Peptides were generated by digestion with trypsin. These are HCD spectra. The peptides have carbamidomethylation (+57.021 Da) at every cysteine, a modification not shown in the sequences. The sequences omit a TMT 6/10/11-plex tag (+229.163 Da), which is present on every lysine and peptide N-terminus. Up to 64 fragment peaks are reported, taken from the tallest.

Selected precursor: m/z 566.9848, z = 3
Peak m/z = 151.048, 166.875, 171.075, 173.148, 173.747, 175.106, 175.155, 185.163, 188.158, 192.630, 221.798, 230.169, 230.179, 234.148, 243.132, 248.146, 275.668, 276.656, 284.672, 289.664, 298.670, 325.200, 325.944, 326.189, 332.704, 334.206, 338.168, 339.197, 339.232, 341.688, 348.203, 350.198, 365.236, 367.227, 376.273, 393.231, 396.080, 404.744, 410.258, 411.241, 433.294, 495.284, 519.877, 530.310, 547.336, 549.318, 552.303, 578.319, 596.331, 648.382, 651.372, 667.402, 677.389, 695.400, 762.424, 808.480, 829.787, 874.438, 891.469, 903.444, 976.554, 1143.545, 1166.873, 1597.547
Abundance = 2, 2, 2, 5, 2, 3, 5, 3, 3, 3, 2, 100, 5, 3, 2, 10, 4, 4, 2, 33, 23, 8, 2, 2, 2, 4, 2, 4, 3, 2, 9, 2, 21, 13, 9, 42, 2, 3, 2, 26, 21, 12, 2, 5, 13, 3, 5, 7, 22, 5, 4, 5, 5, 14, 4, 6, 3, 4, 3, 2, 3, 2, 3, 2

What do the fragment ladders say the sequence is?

The precursor is at m/z 566.9848, its charge is 3+, and its neutral mass is 1697.933 Da.

Start at 19.018 (water plus a proton) and follow the y series from the C-terminus:
y1 376.273: +357.255 = K(+229.16)
y2 433.294: +57.021 = G
y3 547.336: +114.042 = N
y4 648.382: +101.046 = T
y5 762.424: +114.042 = N
y6 891.469: +129.045 = E
From the end of the y ladder to the whole peptide (MH+): 807.47 = a gap, not read here

b series (read from the N-terminus; start 1.007, a proton):
b1 367.227: +366.220 = H with the terminal +229.16
b2 495.284: +128.057 = Q
b3 596.331: +101.047 = T
b4 695.400: +99.069 = V
b5 808.480: +113.080 = L/I

The matching sequence is HQTVLENTNGK, which has a calculated mass of 1697.947 Da. Note that the steps do not separate L from I.

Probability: 99%
Peak identities: 376.273 y(1); 433.294 y(2); 547.336 y(3); 648.382 y(4); 762.424 y(5); 891.469 y(6); 367.227 b(1); 495.284 b(2); 248.146 b(2)++; 596.331 b(3); 298.670 b(3)++; 695.400 b(4); 348.203 b(4)++; 808.480 b(5); 404.744 b(5)++; 530.310 y(3)-NH3; 874.438 y(6)-NH3; 578.319 b(3)-H2O; 289.664 b(3)-H2O++; 677.389 b(4)-H2O; 339.197 b(4)-H2O++; 339.232 a(1); 667.402 a(4); 243.132 LE internal; 230.169 intact tag